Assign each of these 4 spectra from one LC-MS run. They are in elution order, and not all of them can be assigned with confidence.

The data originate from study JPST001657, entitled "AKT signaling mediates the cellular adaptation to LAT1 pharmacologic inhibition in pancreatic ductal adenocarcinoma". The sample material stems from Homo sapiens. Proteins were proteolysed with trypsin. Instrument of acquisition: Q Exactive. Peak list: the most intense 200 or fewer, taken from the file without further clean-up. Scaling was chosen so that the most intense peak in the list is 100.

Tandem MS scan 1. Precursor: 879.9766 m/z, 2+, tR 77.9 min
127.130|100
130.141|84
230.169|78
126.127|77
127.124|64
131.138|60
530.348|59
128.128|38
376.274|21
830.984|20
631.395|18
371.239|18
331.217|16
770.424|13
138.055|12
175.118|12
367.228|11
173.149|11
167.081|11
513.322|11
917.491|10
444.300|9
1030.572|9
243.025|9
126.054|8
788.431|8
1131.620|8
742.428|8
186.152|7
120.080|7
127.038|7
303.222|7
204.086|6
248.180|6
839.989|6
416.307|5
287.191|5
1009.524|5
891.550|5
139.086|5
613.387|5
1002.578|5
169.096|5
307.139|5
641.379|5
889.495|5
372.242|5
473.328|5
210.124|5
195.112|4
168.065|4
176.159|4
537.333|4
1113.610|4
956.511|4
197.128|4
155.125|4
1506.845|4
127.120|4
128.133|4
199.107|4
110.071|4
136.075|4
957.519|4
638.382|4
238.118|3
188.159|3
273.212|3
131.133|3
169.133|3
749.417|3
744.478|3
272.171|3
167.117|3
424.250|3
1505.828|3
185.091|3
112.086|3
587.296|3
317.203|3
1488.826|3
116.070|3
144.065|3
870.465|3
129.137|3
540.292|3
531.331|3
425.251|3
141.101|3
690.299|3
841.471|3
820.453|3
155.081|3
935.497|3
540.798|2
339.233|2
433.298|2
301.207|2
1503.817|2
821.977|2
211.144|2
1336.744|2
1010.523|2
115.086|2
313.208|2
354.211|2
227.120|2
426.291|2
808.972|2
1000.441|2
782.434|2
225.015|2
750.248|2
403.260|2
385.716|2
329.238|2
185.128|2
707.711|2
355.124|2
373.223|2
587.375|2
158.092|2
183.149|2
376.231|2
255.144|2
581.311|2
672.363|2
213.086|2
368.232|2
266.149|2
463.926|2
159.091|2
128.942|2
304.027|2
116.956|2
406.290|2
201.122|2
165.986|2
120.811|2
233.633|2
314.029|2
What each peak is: 376.274 -> y1, 433.298 -> y2, 530.348 -> y3, 631.395 -> y4, 744.478 -> y5, 891.550 -> y6, 331.217 -> b1, 444.300 -> b2, 613.387 -> y4-H2O, 1002.578 -> y7-H2O, 426.291 -> b2-H2O, 513.322 -> b3-H3PO4, 641.379 -> b4-H3PO4, 770.424 -> b5-H3PO4, 917.491 -> b6-H3PO4, 1030.572 -> b7-H3PO4, 1131.620 -> b8-H3PO4, 303.222 -> a1, 416.307 -> a2, 830.984 -> precursor-H3PO4++, 120.080 -> imm(F), 230.169 -> tag ion, 126.127 -> reporter ion, 127.120 -> reporter ion, 127.124 -> reporter ion, 127.130 -> reporter ion, 128.128 -> reporter ion, 128.133 -> reporter ion, 129.137 -> reporter ion, 130.141 -> reporter ion, 131.133 -> reporter ion, 131.138 -> reporter ion
Match: [TMT6plex]-TIS[Phospho]QEFLTPGK[TMT6plex]
How sure: 99%
Other contenders: none in contention
Chemical formula: C71[13C]8H130N15[15N]2O25P | Precursor mass error: +0.9 ppm | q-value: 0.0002 | Source protein: Nexilin (NEXN, Q0ZGT2) | Protein positions: 363-373

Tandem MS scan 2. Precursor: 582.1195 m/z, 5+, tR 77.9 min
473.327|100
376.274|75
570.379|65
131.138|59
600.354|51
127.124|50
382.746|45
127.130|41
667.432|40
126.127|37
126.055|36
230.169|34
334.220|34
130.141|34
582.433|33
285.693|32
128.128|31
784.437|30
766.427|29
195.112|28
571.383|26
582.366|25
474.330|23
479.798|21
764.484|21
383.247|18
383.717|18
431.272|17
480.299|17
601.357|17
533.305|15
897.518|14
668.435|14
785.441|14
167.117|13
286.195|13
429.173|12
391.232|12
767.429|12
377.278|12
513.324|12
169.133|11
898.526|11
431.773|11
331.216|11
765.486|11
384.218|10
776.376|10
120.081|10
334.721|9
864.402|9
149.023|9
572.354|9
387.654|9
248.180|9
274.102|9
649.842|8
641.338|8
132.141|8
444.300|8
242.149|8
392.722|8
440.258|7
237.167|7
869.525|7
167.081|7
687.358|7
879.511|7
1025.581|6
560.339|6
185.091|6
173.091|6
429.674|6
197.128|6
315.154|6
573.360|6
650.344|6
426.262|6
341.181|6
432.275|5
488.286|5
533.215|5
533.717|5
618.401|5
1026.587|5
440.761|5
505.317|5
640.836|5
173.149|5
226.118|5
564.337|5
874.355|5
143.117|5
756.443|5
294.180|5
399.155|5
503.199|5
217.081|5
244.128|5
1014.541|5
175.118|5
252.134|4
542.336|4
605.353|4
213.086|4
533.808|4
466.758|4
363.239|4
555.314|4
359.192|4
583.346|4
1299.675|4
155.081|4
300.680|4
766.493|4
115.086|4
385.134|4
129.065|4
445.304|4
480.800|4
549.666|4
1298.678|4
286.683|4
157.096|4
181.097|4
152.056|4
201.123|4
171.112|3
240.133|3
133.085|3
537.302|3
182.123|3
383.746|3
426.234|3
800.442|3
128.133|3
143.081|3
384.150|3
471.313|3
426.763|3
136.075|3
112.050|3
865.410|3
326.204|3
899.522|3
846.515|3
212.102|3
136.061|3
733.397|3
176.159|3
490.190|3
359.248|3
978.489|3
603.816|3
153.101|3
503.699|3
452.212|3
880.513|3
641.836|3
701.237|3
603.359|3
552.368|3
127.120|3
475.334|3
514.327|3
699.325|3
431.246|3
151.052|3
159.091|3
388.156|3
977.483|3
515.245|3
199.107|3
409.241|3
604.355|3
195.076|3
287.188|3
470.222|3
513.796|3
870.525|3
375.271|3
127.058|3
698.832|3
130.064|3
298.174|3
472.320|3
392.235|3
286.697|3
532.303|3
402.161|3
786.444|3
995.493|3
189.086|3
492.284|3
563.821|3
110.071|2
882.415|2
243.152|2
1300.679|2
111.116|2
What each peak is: 376.274 -> y1, 473.327 -> y2, 237.167 -> y2++, 570.379 -> y3, 285.693 -> y3++, 667.432 -> y4, 334.220 -> y4++, 764.484 -> y5, 382.746 -> y5++, 431.272 -> y6++, 479.798 -> y7++, 331.216 -> b1, 444.300 -> b2, 882.415 -> b6, 995.493 -> b7, 359.248 -> y1-NH3, 552.368 -> y3-H2O, 513.324 -> b3-H2O, 600.354 -> b4-H3PO4, 784.437 -> b6-H3PO4, 864.402 -> b6-H2O, 897.518 -> b7-H3PO4, 977.483 -> b7-H2O, 1025.581 -> b8-H3PO4, 1298.678 -> b11-H3PO4, 115.086 -> int. AA-CO, 143.081 -> int. AA, 143.117 -> int. GI-CO, 155.081 -> int. AT-H2O, 157.096 -> int. PS-CO, 167.081 -> int. PS-H2O, 167.117 -> int. PP-CO, 169.133 -> int. PV-CO, 171.112 -> int. GI, 173.091 -> int. AT, 181.097 -> int. TP-H2O, 185.091 -> int. PS, 189.086 -> int. TD-CO, 195.112 -> int. PP, 197.128 -> int. PV, 199.107 -> int. TP, 201.123 -> int. LS, 217.081 -> int. TD, 226.118 -> int. AAT-H2O, 242.149 -> int. LQ, 244.128 -> int. AAT, 274.102 -> int. TDG, 294.180 -> int. PVP, 298.174 -> int. PSL, 341.181 -> int. AATP, 391.232 -> int. PVPP, 402.161 -> int. QTDG, 426.234 -> int. PSLQ, 488.286 -> int. PVPPP, 230.169 -> tag ion, 126.127 -> reporter ion, 127.120 -> reporter ion, 127.124 -> reporter ion, 127.130 -> reporter ion, 128.128 -> reporter ion, 128.133 -> reporter ion, 130.141 -> reporter ion, 131.138 -> reporter ion, 132.141 -> reporter ion iso1, 243.152 -> int. LQ iso1, 286.195 -> y3++ iso1, 286.697 -> y3++ iso2, 334.721 -> y4++ iso1, 377.278 -> y1 iso1, 383.247 -> y5++ iso1, 383.746 -> y5++ iso2, 392.235 -> int. PVPP iso1, 431.773 -> y6++ iso1, 432.275 -> y6++ iso2, 445.304 -> b2 iso1, 474.330 -> y2 iso1, 475.334 -> y2 iso2, 480.299 -> y7++ iso1, 480.800 -> y7++ iso2, 514.327 -> b3-H2O iso1, 571.383 -> y3 iso1, 601.357 -> b4-H3PO4 iso1, 668.435 -> y4 iso1, 765.486 -> y5 iso1, 766.493 -> y5 iso2, 785.441 -> b6-H3PO4 iso1, 786.444 -> b6-H3PO4 iso2, 865.410 -> b6-H2O iso1, 898.526 -> b7-H3PO4 iso1, 899.522 -> b7-H3PO4 iso2, 978.489 -> b7-H2O iso1, 1026.587 -> b8-H3PO4 iso1, 1299.675 -> b11-H3PO4 iso1, 1300.679 -> b11-H3PO4 iso2
Match: [TMT6plex]-TLSS[Phospho]PSLQTDGIAATPVPPPPPPK[TMT6plex]
How sure: 50%
Other contenders: [TMT6plex]-TLS[Phospho]SPSLQTDGIAATPVPPPPPPK[TMT6plex], 45%
Source protein: Dedicator of cytokinesis protein 5 (DOCK5, Q9H7D0) | Protein positions: 1800-1823

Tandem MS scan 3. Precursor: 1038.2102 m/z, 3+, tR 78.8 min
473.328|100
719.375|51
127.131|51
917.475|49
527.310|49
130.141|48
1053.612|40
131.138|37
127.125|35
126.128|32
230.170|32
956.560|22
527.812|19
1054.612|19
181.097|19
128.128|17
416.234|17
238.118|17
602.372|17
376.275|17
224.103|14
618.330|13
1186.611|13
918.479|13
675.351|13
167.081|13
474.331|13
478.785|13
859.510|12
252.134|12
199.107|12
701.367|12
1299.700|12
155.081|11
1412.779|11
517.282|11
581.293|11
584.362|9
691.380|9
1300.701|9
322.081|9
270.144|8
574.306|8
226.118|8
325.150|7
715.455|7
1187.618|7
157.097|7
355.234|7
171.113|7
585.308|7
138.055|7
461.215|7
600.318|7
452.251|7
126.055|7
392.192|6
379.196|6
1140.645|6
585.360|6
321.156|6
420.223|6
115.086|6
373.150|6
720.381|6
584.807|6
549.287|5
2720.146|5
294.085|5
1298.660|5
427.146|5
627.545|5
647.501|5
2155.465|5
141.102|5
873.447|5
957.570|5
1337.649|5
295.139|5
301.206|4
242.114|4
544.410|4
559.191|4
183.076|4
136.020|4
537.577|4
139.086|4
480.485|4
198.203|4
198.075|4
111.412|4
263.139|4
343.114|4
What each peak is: 376.275 -> y1, 473.328 -> y2, 602.372 -> y3, 715.455 -> y4, 859.510 -> y6, 956.560 -> y7, 478.785 -> y7++, 1053.612 -> y8, 527.310 -> y8++, 1140.645 -> y9, 301.206 -> b1, 416.234 -> b2, 517.282 -> b3, 618.330 -> b4, 719.375 -> b5, 917.475 -> b7, 1186.611 -> b10, 1299.700 -> b11, 1412.779 -> b12, 584.362 -> y3-H2O, 600.318 -> b4-H2O, 701.367 -> b5-H2O, 691.380 -> a5, 155.081 -> int. PG, 171.113 -> int. TP-CO, 181.097 -> int. TP-H2O, 199.107 -> int. TP, 224.103 -> int. PGS-H2O, 226.118 -> int. APG, 242.114 -> int. PGS, 252.134 -> int. PPG, 270.144 -> int. PTA, 322.081 -> int. PGS[Phospho], 452.251 -> int. PPGSL, 581.293 -> int. PPGSLE, 230.170 -> tag ion, 126.128 -> reporter ion, 127.125 -> reporter ion, 127.131 -> reporter ion, 128.128 -> reporter ion, 130.141 -> reporter ion, 131.138 -> reporter ion, 474.331 -> y2 iso1, 527.812 -> y8++ iso1, 585.360 -> y3-H2O iso1, 720.381 -> b5 iso1, 918.479 -> b7 iso1, 957.570 -> y7 iso1, 1054.612 -> y8 iso1, 1187.618 -> b10 iso1, 1300.701 -> b11 iso1
Match: [TMT6plex]-ADTTTPTPTAILAPGS[Phospho]PASPPGSLEPK[TMT6plex]
How sure: 98%
Other contenders: none in contention
Chemical formula: C129[13C]8H225N30[15N]2O47P | Precursor mass error: -1.9 ppm | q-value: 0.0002 | Source protein: Bromodomain-containing protein 2 (BRD2, P25440) | Protein positions: 283-309

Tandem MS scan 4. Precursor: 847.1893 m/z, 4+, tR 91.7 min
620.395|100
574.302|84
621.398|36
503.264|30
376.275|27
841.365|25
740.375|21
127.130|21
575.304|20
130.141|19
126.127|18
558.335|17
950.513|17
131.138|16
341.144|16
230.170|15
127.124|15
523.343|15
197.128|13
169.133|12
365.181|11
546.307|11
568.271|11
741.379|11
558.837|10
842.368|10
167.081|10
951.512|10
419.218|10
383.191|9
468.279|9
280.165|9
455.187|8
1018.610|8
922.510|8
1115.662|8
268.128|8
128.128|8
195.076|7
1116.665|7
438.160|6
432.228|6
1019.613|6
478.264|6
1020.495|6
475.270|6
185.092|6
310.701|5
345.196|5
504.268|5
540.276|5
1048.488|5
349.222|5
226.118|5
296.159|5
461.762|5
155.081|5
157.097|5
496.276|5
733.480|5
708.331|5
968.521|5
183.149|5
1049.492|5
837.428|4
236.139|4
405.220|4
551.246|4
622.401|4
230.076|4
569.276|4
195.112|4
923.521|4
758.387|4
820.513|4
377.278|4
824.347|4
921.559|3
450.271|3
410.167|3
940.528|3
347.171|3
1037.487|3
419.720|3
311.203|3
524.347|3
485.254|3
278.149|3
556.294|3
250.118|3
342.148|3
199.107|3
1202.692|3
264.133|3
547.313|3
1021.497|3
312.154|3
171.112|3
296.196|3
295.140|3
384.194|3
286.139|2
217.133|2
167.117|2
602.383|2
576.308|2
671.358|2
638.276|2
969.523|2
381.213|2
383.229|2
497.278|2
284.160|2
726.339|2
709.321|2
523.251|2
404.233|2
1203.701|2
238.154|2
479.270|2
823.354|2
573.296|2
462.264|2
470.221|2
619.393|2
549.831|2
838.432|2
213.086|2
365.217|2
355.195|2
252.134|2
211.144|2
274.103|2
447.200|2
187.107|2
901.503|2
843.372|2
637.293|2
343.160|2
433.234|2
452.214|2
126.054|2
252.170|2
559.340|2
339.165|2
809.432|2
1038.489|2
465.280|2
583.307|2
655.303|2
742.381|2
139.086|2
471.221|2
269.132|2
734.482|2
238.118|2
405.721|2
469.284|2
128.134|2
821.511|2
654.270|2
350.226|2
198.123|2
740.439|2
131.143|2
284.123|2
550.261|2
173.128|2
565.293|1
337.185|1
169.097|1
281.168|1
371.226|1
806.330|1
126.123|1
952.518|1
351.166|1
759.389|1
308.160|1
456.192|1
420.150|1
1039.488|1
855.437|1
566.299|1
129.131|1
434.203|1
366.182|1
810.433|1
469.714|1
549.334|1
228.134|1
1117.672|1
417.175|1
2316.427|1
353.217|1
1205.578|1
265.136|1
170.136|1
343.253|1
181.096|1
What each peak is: 376.275 -> y1, 523.343 -> y2, 620.395 -> y3, 310.701 -> y3++, 733.480 -> y4, 820.513 -> y5, 921.559 -> y6, 1018.610 -> y7, 1115.662 -> y8, 558.335 -> y8++, 1202.692 -> y9, 345.196 -> b1, 432.228 -> b2, 503.264 -> b3, 574.302 -> b4, 671.358 -> b5, 1048.488 -> b8, 602.383 -> y3-H2O, 549.334 -> y8-H2O++, 740.439 -> y12-H2O++, 485.254 -> b3-H2O, 556.294 -> b4-H2O, 740.375 -> b6-H3PO4, 837.428 -> b7-H3PO4, 950.513 -> b8-H3PO4, 404.233 -> a2, 475.270 -> a3, 546.307 -> a4, 1020.495 -> a8, 155.081 -> int. PG, 157.097 -> int. SP-CO, 167.081 -> int. SP-H2O, 167.117 -> int. PP-CO, 169.097 -> int. AP, 169.133 -> int. PV-CO, 171.112 -> int. PT-CO, 181.096 -> int. PT-H2O, 183.149 -> int. PI-CO, 185.092 -> int. SP, 187.107 -> int. VS, 195.112 -> int. PP, 197.128 -> int. PV, 199.107 -> int. PT, 211.144 -> int. PI, 213.086 -> int. DP, 226.118 -> int. PGA, 228.134 -> int. NL, 230.076 -> int. DN, 268.128 -> int. PTS-H2O, 274.103 -> int. SAD, 278.149 -> int. PPT-H2O, 284.123 -> int. ADP, 284.160 -> int. VSP, 286.139 -> int. PTS, 296.159 -> int. PPT, 296.196 -> int. PVV, 312.154 -> int. DPV, 341.144 -> int. PGAD, 343.160 -> int. DNL, 365.217 -> int. PIPG, 381.213 -> int. VSPP, 383.191 -> int. ADPV, 383.229 -> int. PVVS, 455.187 -> int. PGADN, 496.276 -> int. PPTSI, 568.271 -> int. PGADNL, 230.170 -> tag ion, 126.123 -> reporter ion, 126.127 -> reporter ion, 127.124 -> reporter ion, 127.130 -> reporter ion, 128.128 -> reporter ion, 128.134 -> reporter ion, 129.131 -> reporter ion, 130.141 -> reporter ion, 131.138 -> reporter ion, 131.143 -> reporter ion, 170.136 -> int. PV-CO iso1, 269.132 -> int. PTS-H2O iso1, 311.203 -> y3++ iso1, 342.148 -> int. PGAD iso1, 377.278 -> y1 iso1, 384.194 -> int. ADPV iso1, 433.234 -> b2 iso1, 456.192 -> int. PGADN iso1, 497.278 -> int. PPTSI iso1, 504.268 -> b3 iso1, 524.347 -> y2 iso1, 547.313 -> a4 iso1, 558.837 -> y8++ iso1, 559.340 -> y8++ iso2, 569.276 -> int. PGADNL iso1, 575.304 -> b4 iso1, 576.308 -> b4 iso2, 621.398 -> y3 iso1, 622.401 -> y3 iso2, 734.482 -> y4 iso1, 741.379 -> b6-H3PO4 iso1, 742.381 -> b6-H3PO4 iso2, 821.511 -> y5 iso1, 838.432 -> b7-H3PO4 iso1, 951.512 -> b8-H3PO4 iso1, 952.518 -> b8-H3PO4 iso2, 1019.613 -> y7 iso1, 1021.497 -> a8 iso1, 1049.492 -> b8 iso1, 1116.665 -> y8 iso1, 1117.672 -> y8 iso2, 1203.701 -> y9 iso1
Match: [TMT6plex]-DSAAPS[Phospho]PIPGADNLSADPVVSPPTSIPFK[TMT6plex]
How sure: 98%
Other contenders: none in contention
Chemical formula: C143[13C]8H240N33[15N]2O50P | Precursor mass error: +0.6 ppm | Source protein: FK506-binding protein 15 (FKBP15, Q5T1M5) | Protein positions: 306-334